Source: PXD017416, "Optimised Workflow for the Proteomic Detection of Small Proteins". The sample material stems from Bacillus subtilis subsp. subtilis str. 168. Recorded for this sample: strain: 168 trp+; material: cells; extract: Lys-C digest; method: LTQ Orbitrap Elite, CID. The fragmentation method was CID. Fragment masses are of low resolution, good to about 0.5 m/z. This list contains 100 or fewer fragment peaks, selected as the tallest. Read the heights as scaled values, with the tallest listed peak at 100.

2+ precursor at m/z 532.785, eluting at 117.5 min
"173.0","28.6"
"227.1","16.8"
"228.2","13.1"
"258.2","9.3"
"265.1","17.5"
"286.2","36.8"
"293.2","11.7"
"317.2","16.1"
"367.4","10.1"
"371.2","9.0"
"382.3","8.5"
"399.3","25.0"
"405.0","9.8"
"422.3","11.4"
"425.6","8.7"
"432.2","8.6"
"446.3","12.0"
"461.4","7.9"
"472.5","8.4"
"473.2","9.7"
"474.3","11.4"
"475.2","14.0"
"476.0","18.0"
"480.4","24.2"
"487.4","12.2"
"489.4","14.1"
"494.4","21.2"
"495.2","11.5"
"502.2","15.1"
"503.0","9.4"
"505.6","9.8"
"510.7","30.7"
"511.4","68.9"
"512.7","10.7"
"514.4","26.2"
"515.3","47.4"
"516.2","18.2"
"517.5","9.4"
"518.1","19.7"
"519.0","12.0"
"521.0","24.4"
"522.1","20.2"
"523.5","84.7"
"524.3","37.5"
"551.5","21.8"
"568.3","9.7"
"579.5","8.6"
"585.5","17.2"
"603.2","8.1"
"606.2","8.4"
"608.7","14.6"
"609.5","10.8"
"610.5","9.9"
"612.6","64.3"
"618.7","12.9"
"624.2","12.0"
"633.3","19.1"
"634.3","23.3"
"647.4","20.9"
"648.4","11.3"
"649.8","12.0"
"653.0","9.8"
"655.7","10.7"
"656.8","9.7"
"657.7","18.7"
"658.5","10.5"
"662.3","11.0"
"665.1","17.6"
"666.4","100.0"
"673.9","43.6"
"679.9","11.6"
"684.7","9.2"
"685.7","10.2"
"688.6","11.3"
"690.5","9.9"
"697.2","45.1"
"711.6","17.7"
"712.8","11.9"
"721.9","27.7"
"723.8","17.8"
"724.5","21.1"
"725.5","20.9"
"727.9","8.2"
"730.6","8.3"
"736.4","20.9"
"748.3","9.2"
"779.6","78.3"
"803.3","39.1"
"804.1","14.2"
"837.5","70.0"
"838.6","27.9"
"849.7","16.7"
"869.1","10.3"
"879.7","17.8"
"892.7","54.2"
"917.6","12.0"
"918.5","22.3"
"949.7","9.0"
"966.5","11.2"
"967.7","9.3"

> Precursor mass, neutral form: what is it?
Neutral mass: 1063.555 Da; formula: (m/z − 1.00728) × 2.

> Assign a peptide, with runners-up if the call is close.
{"(+43.01)-ELLDAYGLK": "fairly high, 90%"}

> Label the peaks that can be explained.
y4 (480.4), y5 +A (551.5), y6 +D (666.4), y7 +L (779.6), y8 +L (892.7), b2 +(+43.01)-EL (286.2), b3 +L (399.3), b4 +D (514.4), b8 (918.5), a2 (258.2), precursor-H2O²⁺ (523.5)